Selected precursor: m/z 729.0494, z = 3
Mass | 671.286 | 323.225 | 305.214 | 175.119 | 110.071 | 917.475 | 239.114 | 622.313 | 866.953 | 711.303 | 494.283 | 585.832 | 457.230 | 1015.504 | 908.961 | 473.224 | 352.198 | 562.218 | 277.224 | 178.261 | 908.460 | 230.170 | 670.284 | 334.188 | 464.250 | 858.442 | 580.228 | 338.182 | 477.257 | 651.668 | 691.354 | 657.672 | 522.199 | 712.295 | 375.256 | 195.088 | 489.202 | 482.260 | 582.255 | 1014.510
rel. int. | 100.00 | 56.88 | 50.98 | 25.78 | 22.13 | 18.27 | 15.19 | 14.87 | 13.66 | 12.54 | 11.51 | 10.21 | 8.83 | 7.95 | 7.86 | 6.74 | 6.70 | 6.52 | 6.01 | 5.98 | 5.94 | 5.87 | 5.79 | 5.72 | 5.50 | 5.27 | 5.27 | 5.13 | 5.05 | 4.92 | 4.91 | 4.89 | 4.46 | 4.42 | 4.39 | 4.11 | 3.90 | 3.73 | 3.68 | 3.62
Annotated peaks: 175.12 [y_1+ +R] | 494.28 [y_3+ +YR] | 585.83 [y_6++ +EK(+304.21)D] | 866.95 [y_11++] | 917.48 [y_12++ +T] | 657.67 [y_13+++ +H] | 691.35 [y_14+++ +T] | 352.20 [b_3+ +ITH] | 477.26 [y_3-NH3+] | 858.44 [y_11-NH3++] | 908.96 [y_12-NH3++] | 334.19 [b_3-H2O+] | 110.07 [immonium H] | 305.21 [cleaved tag]
Leading candidate: ITHTGQVYDEK(+304.21)DYRR [0.90]
Formula: C89[13C]7H150N26[15N]2O30; Monoisotopic mass: 2184.1248 Da; Precursor error: +0.7 ppm; Share of listed intensity explained: 38%; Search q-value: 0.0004; From protein: NADH dehydrogenase [ubiquinone] iron-sulfur protein 6, mitochondrial (Ndufs6, P52503); Residues: 31-45; Measured neutral mass: 2184.126 Da; Residues whose order the peaks leave open: G5-D9, E10-D12, Y13-R14

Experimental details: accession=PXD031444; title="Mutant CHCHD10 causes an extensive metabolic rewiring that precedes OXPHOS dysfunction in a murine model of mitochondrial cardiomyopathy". Species sampled: Mus musculus. Sample conditions: material: heart. Protein cleavage by trypsin. Instrument: Orbitrap Fusion Lumos; fragmentation: HCD.